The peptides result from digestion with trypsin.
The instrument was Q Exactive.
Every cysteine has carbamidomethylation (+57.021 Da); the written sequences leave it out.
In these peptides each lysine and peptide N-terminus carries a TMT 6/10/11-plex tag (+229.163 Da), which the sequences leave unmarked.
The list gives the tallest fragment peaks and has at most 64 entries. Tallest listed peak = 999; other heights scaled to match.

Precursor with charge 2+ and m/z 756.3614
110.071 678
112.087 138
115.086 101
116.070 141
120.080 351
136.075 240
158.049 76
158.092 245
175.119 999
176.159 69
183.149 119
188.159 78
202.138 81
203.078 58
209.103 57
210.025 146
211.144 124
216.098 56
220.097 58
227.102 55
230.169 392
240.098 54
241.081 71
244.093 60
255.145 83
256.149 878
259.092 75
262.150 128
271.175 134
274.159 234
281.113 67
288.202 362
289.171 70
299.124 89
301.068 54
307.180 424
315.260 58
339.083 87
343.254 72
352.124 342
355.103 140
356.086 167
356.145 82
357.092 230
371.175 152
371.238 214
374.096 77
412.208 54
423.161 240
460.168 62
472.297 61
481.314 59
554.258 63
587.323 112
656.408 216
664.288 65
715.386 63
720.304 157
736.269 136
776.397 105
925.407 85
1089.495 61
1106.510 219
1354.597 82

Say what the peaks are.
175.119,y1 +R
262.150,y2 +S
554.258,y4 +YE
925.407,y7 +QNE
343.254,b1 +L
472.297,b2 +E
587.323,b3 +D
715.386,b4 +Q
158.092,y1-NH3
315.260,a1
112.087,immonium R-NH3
136.075,immonium Y
230.169,tag ion

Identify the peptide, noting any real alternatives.
LEDQNEYESR
ID confidence: confident

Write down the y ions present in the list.
y1, y2, y4 and y7.

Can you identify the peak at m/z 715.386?
The signal at m/z 715.386 corresponds to b4, namely the first 4 residues (LEDQ), charge 1+.